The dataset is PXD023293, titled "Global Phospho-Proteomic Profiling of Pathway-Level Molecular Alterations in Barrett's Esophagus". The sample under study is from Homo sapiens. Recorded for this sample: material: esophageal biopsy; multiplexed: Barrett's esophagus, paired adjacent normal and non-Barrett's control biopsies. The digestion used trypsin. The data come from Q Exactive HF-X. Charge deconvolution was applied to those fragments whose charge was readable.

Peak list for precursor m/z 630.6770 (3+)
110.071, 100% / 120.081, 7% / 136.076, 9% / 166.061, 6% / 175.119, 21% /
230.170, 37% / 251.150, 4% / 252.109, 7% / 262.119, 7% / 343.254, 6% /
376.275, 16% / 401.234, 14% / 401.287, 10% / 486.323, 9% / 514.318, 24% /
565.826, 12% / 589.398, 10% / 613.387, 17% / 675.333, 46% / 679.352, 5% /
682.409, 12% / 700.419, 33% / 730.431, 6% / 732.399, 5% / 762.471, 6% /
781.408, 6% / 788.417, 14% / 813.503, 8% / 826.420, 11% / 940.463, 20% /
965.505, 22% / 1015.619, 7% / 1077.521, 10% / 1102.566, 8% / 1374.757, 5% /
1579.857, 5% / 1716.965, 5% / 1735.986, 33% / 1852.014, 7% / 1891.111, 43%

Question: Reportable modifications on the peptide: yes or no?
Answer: Affirmative: a TMT 6/10/11-plex tag on the N-terminus.

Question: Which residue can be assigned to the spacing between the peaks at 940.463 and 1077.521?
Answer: They sit 137.058 apart, and that matches histidine (H) (residue mass 137.059).

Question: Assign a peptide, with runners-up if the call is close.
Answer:
* (tmt)-GNLVSIHNFNINYR (confident)

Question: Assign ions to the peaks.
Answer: imm. H (110.071), imm. F (120.081), imm. Y (136.076), y1+ (175.119), cleaved tag (230.170), internal IH (251.150), internal HN (252.109), internal NF (262.119), b2+ (401.234), a3+ (486.323), b3+ (514.318), b4+ (613.387), y5+ (679.352), b5-H2O+ (682.409), b5+ (700.419), b6+ (813.503), y6+ (826.420), y7+ (940.463), y8+ (1077.521)

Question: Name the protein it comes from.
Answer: Bone marrow proteoglycan (PRG2, P13727), residues 131 to 144.

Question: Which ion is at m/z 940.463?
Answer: The m/z 940.463 peak is y7+, meaning the last 7 residues (NFNINYR), charge 1+.

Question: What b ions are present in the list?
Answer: b2, b3, b4, b5 and b6.

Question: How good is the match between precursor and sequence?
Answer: Theoretical m/z 630.6776; mass error -1.0 ppm.